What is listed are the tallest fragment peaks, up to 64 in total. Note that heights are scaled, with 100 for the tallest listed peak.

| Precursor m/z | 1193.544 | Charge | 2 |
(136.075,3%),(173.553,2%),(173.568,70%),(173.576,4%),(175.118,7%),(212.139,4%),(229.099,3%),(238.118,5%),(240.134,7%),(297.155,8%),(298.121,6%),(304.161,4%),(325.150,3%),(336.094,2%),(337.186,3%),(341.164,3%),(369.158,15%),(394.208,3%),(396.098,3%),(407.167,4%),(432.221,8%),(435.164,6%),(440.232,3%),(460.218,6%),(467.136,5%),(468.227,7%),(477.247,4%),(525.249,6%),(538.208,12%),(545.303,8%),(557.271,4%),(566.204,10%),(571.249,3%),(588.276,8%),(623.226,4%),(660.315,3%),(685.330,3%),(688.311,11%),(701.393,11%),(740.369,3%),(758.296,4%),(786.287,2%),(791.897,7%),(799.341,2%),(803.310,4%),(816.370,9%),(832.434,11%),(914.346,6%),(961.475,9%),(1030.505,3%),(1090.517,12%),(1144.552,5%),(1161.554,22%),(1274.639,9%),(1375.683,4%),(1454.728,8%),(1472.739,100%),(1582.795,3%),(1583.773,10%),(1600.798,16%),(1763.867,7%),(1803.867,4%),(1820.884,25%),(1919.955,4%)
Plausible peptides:
* MPS[Phospho]AVGYQPTLAEEMGVLQER	near certain, 99%
Modified residues: phosphorylation on S3; Bonds covered: 18 of 20; Measured neutral mass: 2385.073 Da; Residues the ladder does not order: M1-P2, G16-V17
Interpreted peaks:
(136.075,3%) [Imm-Y],(173.553,2%) [?],(173.568,70%) [?],(173.576,4%) [?],(175.118,7%) [y1],(212.139,4%) [?],(229.099,3%) [b2],(238.118,5%) [?],(240.134,7%) [?],(297.155,8%) [?],(298.121,6%) [b3-H3PO4],(304.161,4%) [y2],(325.150,3%) [?],(336.094,2%) [int. PS[Phospho]A],(337.186,3%) [?],(341.164,3%) [?],(369.158,15%) [b4-H3PO4],(394.208,3%) [?],(396.098,3%) [b3],(407.167,4%) [?],(432.221,8%) [y3],(435.164,6%) [int. PS[Phospho]AV],(440.232,3%) [?],(460.218,6%) [?],(467.136,5%) [b4],(468.227,7%) [b5-H3PO4],(477.247,4%) [?],(525.249,6%) [b6-H3PO4],(538.208,12%) [a5],(545.303,8%) [y4],(557.271,4%) [?],(566.204,10%) [b5],(571.249,3%) [?],(588.276,8%) [?],(623.226,4%) [b6],(660.315,3%) [?],(685.330,3%) [?],(688.311,11%) [b7-H3PO4],(701.393,11%) [y6],(740.369,3%) [?],(758.296,4%) [a7],(786.287,2%) [b7],(791.897,7%) [y14-H2O++],(799.341,2%) [?],(803.310,4%) [?],(816.370,9%) [b8-H3PO4],(832.434,11%) [y7],(914.346,6%) [b8],(961.475,9%) [y8],(1030.505,3%) [y19-H3PO4++],(1090.517,12%) [y9],(1144.552,5%) [precursor-H3PO4++],(1161.554,22%) [y10],(1274.639,9%) [y11],(1375.683,4%) [y12],(1454.728,8%) [y13-H2O],(1472.739,100%) [y13],(1582.795,3%) [y14-H2O],(1583.773,10%) [y14-NH3],(1600.798,16%) [y14],(1763.867,7%) [y15],(1803.867,4%) [y16-NH3],(1820.884,25%) [y16],(1919.955,4%) [y17]

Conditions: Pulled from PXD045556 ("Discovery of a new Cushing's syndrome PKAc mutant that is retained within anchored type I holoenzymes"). Species listed for the study: Escherichia coli and Homo sapiens. Sample conditions: material: purified recombinant PKA catalytic subunit; genotype: PKAc W196G; method: nano-LC C18, Orbitrap Fusion, HCD DDA.